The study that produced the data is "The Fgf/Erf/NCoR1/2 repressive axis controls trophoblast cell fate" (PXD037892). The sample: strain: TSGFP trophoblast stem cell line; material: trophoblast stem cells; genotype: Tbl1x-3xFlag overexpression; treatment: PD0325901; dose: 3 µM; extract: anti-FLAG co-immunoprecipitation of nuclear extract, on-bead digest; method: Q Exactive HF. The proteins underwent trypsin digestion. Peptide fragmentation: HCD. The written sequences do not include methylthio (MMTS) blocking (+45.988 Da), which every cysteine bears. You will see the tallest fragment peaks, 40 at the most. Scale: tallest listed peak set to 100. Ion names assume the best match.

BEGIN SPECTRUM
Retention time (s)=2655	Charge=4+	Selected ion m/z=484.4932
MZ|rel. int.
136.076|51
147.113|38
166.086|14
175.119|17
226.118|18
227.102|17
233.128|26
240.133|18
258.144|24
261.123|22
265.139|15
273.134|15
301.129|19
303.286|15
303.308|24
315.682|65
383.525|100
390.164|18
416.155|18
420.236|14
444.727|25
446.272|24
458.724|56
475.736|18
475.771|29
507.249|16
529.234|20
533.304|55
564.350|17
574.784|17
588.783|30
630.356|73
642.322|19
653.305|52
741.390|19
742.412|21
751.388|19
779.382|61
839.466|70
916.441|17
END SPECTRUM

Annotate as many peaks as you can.
147.113 is y1; 446.272 is y4; 533.304 is y5; 630.356 is y6; 315.682 is y6^2; 301.129 is b2; 416.155 is b3; 529.234 is b4; 642.322 is b5; 779.382 is b6; 916.441 is b7; 458.724 is b7^2; 507.249 is b8^2; 588.783 is b9^2; 653.305 is b10^2; 741.390 is y7-H2O; 273.134 is a2; 751.388 is a6; 227.102 is internal-EP; 233.128 is internal-PY-CO; 261.123 is internal-PY; 390.164 is internal-PYE; 136.076 is immonium Y

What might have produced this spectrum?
{"HYDLLHHPYEPSGNKK": "99%"}

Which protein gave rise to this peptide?
Cell division cycle 5-like protein (Cdc5l, Q6A068), residues 584 to 599; the same sequence is also encoded elsewhere (other genes: 5).

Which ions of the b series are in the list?
b2, b3, b4, b5, b6, b7, b8, b9 and b10.

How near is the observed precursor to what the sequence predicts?
Using the theoretical m/z of 484.4932, one obtains an error of +0.1 ppm.

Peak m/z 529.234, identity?
m/z 529.234 corresponds to b4, i.e. the first 4 residues (HYDL), charge 1+.